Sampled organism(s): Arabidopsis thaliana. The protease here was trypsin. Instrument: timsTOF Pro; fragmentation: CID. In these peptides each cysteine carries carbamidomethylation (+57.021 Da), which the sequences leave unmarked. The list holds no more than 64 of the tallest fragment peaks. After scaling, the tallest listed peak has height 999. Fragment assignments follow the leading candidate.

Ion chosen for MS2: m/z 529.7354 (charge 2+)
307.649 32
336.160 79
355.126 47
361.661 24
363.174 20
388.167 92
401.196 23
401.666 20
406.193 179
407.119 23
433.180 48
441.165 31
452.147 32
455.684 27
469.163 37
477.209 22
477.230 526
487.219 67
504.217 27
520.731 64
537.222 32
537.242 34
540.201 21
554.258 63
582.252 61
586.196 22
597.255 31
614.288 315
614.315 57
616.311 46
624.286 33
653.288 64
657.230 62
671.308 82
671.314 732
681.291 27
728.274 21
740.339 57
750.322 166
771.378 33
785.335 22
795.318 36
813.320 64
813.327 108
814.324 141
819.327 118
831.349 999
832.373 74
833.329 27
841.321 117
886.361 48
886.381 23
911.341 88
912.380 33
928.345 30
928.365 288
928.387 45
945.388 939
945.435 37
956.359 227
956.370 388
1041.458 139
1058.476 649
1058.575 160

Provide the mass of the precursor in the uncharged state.
The m/z less the proton mass (1.00728), all multiplied by 2, is 1057.456 Da.

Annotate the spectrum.
y5++	307.65
y6++	336.16
b3	388.17
y3	406.19
internal NCGH	469.16
y4	477.23
prec-H2O++	520.73
a5	554.26
b5	582.25
y5-NH3	597.26
y5	614.29
b6	653.29
y6	671.31
b7-H2O	795.32
b7	813.32
y7-NH3	814.32
y7	831.35
y8-NH3	928.35
y8	945.39
prec	1058.48

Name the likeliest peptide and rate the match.
  INCGHACAR (prob. 99%)

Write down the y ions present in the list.
y3, y4, y5, y6, y7 and y8.

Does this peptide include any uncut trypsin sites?
There are none.